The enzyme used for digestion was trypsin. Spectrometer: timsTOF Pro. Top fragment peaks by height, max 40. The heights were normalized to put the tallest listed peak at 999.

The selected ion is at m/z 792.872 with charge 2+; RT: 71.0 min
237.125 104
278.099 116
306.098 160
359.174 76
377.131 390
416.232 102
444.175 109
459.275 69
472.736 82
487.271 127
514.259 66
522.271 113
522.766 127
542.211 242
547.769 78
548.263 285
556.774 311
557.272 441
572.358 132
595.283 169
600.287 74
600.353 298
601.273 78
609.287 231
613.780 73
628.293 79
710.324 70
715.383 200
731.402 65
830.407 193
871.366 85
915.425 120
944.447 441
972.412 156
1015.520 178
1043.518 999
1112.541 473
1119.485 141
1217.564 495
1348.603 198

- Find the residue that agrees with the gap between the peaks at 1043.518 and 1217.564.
  That is a gap of 174.046, so it matches cysteine (C) with propionamide (residue mass 174.046).

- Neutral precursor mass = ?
  1583.729 Da = 2 × (m/z − 1.00728).

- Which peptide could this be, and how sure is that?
  KIC[Propionamide]ALDDNVC[Propionamide]MAF (firm)

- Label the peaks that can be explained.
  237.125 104 y2
278.099 116 ?
306.098 160 ?
359.174 76 int IC[Propionamide]A
377.131 390 int C[Propionamide]MA
416.232 102 b3
444.175 109 int DDNV
459.275 69 a4
472.736 82 ?
487.271 127 b4
514.259 66 ?
522.271 113 ?
522.766 127 ?
542.211 242 y4
547.769 78 ?
548.263 285 ?
556.774 311 ?
557.272 441 ?
572.358 132 a5
595.283 169 ?
600.287 74 b10-H2O²⁺
600.353 298 b5
601.273 78 ?
609.287 231 b10²⁺
613.780 73 ?
628.293 79 ?
710.324 70 b12²⁺
715.383 200 b6
731.402 65 ?
830.407 193 b7
871.366 85 ?
915.425 120 ?
944.447 441 b8
972.412 156 ?
1015.520 178 a9
1043.518 999 b9
1112.541 473 ?
1119.485 141 ?
1217.564 495 b10
1348.603 198 b11

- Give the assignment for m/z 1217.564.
  The identity of the m/z 1217.564 peak is b10: the first 10 residues (KICALDDNVC), charge 1+.

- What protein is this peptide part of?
  Proteasome subunit alpha type-7 (PSMA7, O14818), residues 61 to 73.